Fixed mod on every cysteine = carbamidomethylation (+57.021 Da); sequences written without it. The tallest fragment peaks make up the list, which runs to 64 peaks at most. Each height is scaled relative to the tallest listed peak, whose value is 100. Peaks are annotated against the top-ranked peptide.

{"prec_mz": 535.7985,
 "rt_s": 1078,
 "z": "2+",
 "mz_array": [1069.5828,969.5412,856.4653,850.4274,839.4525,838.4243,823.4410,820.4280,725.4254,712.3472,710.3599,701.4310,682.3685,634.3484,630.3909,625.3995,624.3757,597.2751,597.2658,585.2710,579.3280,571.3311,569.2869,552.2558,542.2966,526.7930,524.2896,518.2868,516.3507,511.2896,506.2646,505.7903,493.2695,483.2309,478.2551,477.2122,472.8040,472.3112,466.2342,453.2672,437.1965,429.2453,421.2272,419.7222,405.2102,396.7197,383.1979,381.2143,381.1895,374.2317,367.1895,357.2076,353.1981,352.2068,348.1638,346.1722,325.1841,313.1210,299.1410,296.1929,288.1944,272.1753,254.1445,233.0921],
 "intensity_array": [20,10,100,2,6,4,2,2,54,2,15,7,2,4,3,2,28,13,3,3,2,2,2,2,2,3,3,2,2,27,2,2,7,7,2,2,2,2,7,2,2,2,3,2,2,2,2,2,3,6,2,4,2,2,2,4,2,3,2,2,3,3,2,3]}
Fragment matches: 374.2317 -> y3 +NLK | 511.2896 -> y4 +H | 624.3757 -> y5 +I | 725.4254 -> y6 +T | 856.4653 -> y7 +M | 969.5412 -> y8 +I | 346.1722 -> b3 +TIM | 357.2076 -> y3-NH3 | 839.4525 -> y7-NH3 | 419.7222 -> y7-H2O(2+) | 542.2966 -> b5-H2O | 526.7930 -> precursor-H2O(2+) | 233.0921 -> internal MT | 466.2342 -> internal TIHN | 483.2309 -> internal MTIH
First choice: TIMTIHNLK
How sure: 0.99
PTMs: none
Chemical formula: C47H83N13O13S
Theoretical neutral mass: 1069.5954 Da
Error: -12.1 ppm
Intensity explained: 62%
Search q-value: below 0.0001

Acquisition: enzyme=trypsin.